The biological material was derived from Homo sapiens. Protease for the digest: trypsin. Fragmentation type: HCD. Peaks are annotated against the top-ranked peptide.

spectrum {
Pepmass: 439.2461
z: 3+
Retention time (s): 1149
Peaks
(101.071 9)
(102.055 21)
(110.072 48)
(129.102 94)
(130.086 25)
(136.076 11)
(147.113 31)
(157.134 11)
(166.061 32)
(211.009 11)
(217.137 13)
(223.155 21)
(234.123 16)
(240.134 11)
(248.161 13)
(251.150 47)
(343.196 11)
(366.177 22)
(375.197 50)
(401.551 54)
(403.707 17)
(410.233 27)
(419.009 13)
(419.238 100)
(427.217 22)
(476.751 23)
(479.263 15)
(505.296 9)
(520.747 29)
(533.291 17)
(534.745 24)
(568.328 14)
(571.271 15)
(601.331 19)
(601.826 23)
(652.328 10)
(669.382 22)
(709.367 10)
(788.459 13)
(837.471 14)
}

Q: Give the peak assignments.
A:
101.071,Imm-Q
110.072,Imm-H
129.102,y1-H2O
130.086,y1-NH3
147.113,y1
223.155,a2
240.134,b4²⁺
251.150,b2
366.177,internal HID
401.551,y10³⁺
410.233,y7-H2O²⁺
419.238,y7²⁺
476.751,y8²⁺
479.263,b4
533.291,y9²⁺
568.328,y4
601.826,y10²⁺
669.382,y5
837.471,y7

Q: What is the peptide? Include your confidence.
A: IHIDPATHRQK
P(correct): 0.99